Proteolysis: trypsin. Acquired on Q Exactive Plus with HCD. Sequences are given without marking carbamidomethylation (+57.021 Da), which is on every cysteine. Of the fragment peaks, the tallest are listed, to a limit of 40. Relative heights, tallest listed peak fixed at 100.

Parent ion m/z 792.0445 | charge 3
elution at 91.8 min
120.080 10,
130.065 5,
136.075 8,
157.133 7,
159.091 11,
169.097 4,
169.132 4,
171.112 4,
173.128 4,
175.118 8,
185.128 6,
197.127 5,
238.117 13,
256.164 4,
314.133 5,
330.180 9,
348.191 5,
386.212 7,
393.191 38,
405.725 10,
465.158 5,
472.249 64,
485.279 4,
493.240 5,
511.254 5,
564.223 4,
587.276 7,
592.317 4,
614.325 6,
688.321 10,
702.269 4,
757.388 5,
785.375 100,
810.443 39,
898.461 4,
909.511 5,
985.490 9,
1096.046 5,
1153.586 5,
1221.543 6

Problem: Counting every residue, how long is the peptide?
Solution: A total of 21 residues.

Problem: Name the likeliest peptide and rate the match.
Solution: FSLYFVGYEDPASIPTDPAER
P(correct): 0.99
Other contenders: none found

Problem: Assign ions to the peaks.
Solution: 785.38 y7+; 472.25 y4+; 393.19 y7++; 120.08 immonium F; 688.32 y6+; 330.18 b3-H2O+; 985.49 y9+; 175.12 y1+; 136.08 immonium Y; 587.28 y5+; 1221.54 b10+; 511.25 b4+; 1153.59 y11+; 493.24 b4-H2O+; 757.39 b6+; 348.19 b3+; 465.16 int(GYED); 314.13 int(PTD); 898.46 y8+; 169.10 int(PA)

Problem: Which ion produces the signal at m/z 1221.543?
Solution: m/z 1221.543, ion b10+, the first 10 residues (FSLYFVGYED), charge 1+.

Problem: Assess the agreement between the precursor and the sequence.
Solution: The m/z calculates to 792.0461, so the error is -2.0 ppm.

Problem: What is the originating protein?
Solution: Lactoylglutathione lyase (Mp_1g15780, A0AAF6AQL1), residues 129 to 149 (shared; other genes: 1).